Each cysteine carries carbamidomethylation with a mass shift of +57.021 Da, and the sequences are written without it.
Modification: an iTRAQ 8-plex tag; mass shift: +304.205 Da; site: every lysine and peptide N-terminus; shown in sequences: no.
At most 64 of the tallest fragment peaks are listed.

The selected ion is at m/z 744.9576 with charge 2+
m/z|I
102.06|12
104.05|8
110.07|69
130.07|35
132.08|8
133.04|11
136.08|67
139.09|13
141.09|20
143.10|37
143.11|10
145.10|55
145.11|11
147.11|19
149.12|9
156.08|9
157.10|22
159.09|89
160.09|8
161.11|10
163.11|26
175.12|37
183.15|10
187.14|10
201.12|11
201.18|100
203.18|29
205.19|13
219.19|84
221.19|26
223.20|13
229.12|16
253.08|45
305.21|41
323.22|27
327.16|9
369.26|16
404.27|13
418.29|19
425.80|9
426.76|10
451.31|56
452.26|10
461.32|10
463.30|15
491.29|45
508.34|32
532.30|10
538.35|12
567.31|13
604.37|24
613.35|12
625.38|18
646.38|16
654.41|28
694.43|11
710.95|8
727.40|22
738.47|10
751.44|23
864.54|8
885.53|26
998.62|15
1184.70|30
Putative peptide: WIFLSSK - confident, 99%
Bonds covered: 6 of 6; Source protein: GDP-L-fucose synthase (C7M84_003428, A0A3R7MB09); Residues: 30-36; Species: Penaeus vannamei; Residues the ladder does not order: none
Matched peaks: y1+ +K (451.31); y2+ +S (538.35); y3+ +S (625.38); y4+ +L (738.47); y5+ +F (885.53); y6+ +I (998.62); b1+ +W (491.29); b2+ +I (604.37); b3+ +F (751.44); b4+ +L (864.54); a1+ (463.30); W immonium (159.09)

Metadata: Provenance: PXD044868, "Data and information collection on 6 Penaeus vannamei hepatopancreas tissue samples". Sample origin: Penaeus vannamei. Recorded for this sample: material: hepatopancreas; treatment: white spot syndrome virus infection; time: 12 h post infection. Protein cleavage by trypsin. Acquisition instrument: Q Exactive HF.